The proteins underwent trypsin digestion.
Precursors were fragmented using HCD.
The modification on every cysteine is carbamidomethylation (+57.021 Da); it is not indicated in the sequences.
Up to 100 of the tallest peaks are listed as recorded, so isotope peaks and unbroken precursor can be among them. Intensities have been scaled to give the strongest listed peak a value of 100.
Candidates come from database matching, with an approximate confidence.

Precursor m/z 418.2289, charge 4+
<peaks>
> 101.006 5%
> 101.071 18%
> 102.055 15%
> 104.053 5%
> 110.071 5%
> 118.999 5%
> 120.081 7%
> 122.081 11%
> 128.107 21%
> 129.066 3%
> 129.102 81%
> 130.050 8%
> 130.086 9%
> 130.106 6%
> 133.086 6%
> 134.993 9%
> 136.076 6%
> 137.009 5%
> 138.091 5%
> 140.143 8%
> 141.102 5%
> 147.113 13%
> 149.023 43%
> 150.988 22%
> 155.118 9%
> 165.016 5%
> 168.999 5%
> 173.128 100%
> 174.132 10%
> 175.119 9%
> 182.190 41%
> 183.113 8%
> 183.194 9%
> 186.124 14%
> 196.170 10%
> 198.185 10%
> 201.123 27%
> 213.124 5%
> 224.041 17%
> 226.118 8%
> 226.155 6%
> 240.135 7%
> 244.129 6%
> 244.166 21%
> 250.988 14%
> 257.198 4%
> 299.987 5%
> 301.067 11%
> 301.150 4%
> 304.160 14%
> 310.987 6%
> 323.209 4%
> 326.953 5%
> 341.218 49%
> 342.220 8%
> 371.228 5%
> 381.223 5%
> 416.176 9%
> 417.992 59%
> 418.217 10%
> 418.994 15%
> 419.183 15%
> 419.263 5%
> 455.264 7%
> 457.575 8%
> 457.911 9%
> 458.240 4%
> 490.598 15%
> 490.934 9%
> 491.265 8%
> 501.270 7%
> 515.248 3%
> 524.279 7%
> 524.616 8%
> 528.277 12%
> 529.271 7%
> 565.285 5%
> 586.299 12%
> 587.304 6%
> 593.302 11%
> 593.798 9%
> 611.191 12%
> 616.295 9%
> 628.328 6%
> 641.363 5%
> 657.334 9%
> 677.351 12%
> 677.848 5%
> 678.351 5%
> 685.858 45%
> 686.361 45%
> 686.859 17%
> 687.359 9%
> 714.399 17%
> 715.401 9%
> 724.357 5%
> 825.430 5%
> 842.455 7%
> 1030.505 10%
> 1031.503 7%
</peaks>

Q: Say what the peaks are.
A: y1+ +K at 147.113, y2+ +P at 244.166, y3+ +P at 341.218, y4+ +N at 455.264, y5+ +M at 586.299, y6+ +K at 714.399, y7+ +Q at 842.455, y10++ +DDI at 593.302, y12++ +GK at 685.858, y12+++ at 457.575, y13+++ +V at 490.598, y14+++ +T at 524.279, b2+ +VT at 201.123, y1-H2O+ at 129.102, y1-NH3+ at 130.086, y2-H2O+ at 226.155, y3-H2O+ at 323.209, y7-NH3+ at 825.430, y12-NH3++ at 677.351, b2-H2O+ at 183.113, a2+ at 173.128, internal GKD at 301.150, internal GKDD at 416.176, imm Q at 101.071, imm M at 104.053, y1-H2O+ 13C at 130.106, a2+ 13C at 174.132, y3+ 13C at 342.220, y12+++ 13C at 457.911, y13+++ 13C at 490.934, y13+++ 13C2 at 491.265, y14+++ 13C at 524.616, y5+ 13C at 587.304, y10++ 13C at 593.798, y12-NH3++ 13C at 677.848, y12-NH3++ 13C2 at 678.351, y12++ 13C at 686.361, y12++ 13C2 at 686.859, y12++ 13C3 at 687.359, y6+ 13C at 715.401

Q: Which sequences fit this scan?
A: VTVGKDDIQKMNPPK
Estimated confidence: confident

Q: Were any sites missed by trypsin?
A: The missed-cleavage count is 2, with no cut after K5 and K10.

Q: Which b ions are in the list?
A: b2.

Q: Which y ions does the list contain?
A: y1, y2, y3, y4, y5, y6, y7, y10, y12, y13 and y14.

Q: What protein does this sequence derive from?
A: Myosin-11 (MYH11, P35749), residues 69 to 83.